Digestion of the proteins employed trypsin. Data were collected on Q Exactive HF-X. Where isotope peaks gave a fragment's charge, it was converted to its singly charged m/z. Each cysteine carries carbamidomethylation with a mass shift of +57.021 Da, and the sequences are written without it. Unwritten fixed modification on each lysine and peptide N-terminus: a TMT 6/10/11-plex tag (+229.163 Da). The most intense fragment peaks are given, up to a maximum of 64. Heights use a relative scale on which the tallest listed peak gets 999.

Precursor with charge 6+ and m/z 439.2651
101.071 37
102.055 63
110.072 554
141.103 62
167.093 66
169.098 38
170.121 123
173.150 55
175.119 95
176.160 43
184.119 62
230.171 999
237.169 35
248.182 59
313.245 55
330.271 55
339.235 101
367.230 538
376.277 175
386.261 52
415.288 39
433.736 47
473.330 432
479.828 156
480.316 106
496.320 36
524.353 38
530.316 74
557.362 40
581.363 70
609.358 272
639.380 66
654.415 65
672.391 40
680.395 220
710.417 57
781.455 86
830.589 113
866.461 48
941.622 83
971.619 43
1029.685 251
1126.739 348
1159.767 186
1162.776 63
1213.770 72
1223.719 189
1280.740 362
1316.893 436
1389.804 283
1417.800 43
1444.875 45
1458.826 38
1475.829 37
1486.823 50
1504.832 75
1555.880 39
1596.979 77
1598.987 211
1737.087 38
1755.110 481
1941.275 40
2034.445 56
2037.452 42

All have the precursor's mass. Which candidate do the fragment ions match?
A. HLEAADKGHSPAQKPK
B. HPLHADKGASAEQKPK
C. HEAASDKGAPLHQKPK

Answer: A
b and y ion matches: 19 for A, 7 for B and 7 for C.

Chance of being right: 99%
Interpreted peaks:
101.071	imm(Q)
102.055	imm(E)
110.072	imm(H)
141.103	internal PA-CO
169.098	internal PA
184.119	b1++
230.171	intact tag
237.169	y2++
339.235	a1
367.230	b1
376.277	y1
415.288	internal KG
433.736	b6++
473.330	y2
479.828	y4++
480.316	b2
530.316	internal DKG
557.362	internal AQK
581.363	a3
609.358	b3
639.380	internal KGHS
654.415	internal PAQK
680.395	b4
830.589	y3
866.461	b6
941.622	y4-NH3
1029.685	y5
1126.739	y6
1213.770	y7
1223.719	b7
1280.740	b8
1389.804	a9
1417.800	b9
1486.823	b10-H2O
1504.832	b10